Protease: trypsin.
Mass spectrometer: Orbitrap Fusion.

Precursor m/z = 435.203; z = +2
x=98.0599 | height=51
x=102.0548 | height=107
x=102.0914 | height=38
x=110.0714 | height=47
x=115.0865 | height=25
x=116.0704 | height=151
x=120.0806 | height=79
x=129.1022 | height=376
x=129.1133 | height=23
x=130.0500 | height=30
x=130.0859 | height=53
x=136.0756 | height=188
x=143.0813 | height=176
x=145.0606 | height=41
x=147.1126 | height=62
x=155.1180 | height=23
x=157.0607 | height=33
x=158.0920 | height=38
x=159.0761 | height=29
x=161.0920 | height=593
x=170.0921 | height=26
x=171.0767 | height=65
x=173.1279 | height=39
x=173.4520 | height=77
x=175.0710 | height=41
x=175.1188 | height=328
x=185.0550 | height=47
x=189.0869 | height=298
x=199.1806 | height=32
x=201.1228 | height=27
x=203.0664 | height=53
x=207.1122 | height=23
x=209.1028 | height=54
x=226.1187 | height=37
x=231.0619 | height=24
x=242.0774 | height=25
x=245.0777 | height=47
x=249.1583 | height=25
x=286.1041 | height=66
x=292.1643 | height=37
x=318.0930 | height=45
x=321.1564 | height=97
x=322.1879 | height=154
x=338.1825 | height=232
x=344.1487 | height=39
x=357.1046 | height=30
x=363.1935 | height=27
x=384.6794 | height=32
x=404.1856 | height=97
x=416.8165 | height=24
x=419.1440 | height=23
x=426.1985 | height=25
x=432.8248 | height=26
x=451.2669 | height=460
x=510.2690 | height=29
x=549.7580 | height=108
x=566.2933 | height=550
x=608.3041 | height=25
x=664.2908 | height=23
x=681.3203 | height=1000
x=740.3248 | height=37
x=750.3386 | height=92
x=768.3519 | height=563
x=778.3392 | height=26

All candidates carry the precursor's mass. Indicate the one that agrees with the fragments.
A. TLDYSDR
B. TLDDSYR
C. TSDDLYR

Option C, TSDDLYR.

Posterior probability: 99%
Fragment assignments:
  129.1133 R immonium
  136.0756 Y immonium
  158.0920 y1-NH3
  161.0920 a2
  171.0767 b2-H2O
  175.0710 int SD-CO
  175.1188 y1
  185.0550 int SD-H2O
  189.0869 b2
  203.0664 int SD
  231.0619 int DD
  286.1041 b3-H2O
  318.0930 int SDD
  321.1564 y2-NH3
  338.1825 y2
  384.6794 y6^2+
  419.1440 b4
  426.1985 p-H2O^2+
  451.2669 y3
  566.2933 y4
  664.2908 y5-NH3
  681.3203 y5
  750.3386 y6-H2O
  768.3519 y6